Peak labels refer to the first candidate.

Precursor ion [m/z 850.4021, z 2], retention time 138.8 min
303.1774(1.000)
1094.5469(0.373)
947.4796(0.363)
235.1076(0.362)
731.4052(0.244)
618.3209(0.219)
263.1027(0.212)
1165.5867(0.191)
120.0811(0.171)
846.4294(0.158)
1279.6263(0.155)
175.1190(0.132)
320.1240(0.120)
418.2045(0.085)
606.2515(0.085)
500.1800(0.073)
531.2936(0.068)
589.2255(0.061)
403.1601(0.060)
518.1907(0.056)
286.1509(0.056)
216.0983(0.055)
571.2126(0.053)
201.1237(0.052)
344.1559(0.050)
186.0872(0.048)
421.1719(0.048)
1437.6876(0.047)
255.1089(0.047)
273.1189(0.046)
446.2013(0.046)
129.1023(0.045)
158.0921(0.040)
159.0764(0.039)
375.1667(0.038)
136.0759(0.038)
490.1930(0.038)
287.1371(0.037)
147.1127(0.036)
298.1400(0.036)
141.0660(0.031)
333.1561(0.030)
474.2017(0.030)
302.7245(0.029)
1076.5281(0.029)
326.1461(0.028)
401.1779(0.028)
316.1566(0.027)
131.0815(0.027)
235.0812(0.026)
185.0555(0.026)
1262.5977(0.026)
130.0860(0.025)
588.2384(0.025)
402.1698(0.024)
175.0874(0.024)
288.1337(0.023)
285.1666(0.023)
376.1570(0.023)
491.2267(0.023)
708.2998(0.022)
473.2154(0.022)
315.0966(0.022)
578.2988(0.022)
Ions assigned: {"303.1774": "y2", "1094.5469": "y9", "947.4796": "y8", "235.1076": "a2", "731.4052": "y6", "618.3209": "y5", "263.1027": "b2", "1165.5867": "y10", "120.0811": "imm(F)", "846.4294": "y7", "1279.6263": "y11", "175.1190": "y1", "320.1240": "b3", "418.2045": "y3", "606.2515": "b6", "531.2936": "y4", "589.2255": "b6-NH3", "403.1601": "b4-H2O", "518.1907": "b5-NH3", "286.1509": "y2-NH3", "216.0983": "int(TN)", "201.1237": "int(IS)", "344.1559": "int(GTNA)", "186.0872": "int(NA)", "421.1719": "b4", "1437.6876": "y13", "255.1089": "int(GTN-H2O)", "273.1189": "int(GTN)", "158.0921": "y1-NH3", "159.0764": "int(GT)", "287.1371": "int(TNA)", "141.0660": "int(GT-H2O)", "333.1561": "int(NAF)", "1076.5281": "y9-H2O", "401.1779": "y3-NH3", "131.0815": "int(GT-CO)", "1262.5977": "y11-NH3", "588.2384": "b6-H2O", "285.1666": "y2-H2O"}
Top hit: DFGTNAFTDISLDQR
Certainty: 99%
Could also be: none
Theoretical neutral mass: 1698.7849 Da
Mass error: +2.8 ppm
Explained intensity: 86%
Protein match: C-type lectin domain-containing protein (clec-266, H2KZ07)
Location: 69-83
Species: Caenorhabditis elegans
Stretches of unproven order: D1-F2

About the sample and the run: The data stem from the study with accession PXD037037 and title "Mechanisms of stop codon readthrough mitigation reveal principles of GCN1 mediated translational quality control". The study's record names Caenorhabditis elegans and Homo sapiens. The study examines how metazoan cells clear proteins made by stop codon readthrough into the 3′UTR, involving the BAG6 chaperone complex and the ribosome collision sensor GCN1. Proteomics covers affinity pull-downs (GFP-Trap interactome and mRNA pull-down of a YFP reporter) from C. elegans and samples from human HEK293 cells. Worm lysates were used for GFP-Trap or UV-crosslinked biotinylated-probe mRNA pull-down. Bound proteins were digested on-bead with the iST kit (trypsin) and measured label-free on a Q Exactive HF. Protein digestion was performed with trypsin. How were the spectra acquired? On Q Exactive HF, using HCD.